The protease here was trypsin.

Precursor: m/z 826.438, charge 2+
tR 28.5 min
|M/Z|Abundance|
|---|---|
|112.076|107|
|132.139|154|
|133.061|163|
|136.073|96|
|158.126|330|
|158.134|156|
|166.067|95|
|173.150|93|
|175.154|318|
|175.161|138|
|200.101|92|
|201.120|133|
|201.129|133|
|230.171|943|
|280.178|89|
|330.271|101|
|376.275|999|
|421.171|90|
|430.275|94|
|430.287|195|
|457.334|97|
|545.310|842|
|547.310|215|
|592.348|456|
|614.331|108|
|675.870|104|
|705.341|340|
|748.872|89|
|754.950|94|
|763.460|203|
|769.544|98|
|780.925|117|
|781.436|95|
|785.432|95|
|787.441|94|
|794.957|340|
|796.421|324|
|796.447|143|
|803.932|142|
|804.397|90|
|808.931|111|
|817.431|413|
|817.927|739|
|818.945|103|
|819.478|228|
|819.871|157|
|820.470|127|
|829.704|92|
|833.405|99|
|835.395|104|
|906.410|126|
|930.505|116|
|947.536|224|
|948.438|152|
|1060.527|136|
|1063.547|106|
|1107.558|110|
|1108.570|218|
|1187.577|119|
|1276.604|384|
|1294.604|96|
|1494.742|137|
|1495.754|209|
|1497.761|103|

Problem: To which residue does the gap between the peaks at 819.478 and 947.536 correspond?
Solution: It works out to 128.058, which fits glutamine (Q) (residue mass 128.059).

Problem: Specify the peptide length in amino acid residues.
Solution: 10 residues.

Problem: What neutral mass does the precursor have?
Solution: 1650.861 Da, obtained as 2 × (m/z − 1.00728).

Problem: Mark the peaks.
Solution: y1 = 376.275, y3 = 592.348, y5 = 819.478, y6 = 947.536, y7 = 1107.558, b2 = 430.287, b3 = 545.310, b4 = 705.341, b5 = 833.405, b7 = 1060.527, b9 = 1276.604, y6-NH3 = 930.505, parent-H2O++ = 817.431, parent-NH3++ = 817.927, cleaved tag = 230.171

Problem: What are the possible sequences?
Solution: [TMT6plex]-SIDC[Carbamidomethyl]QNLTDK[TMT6plex]
Estimated confidence: 99%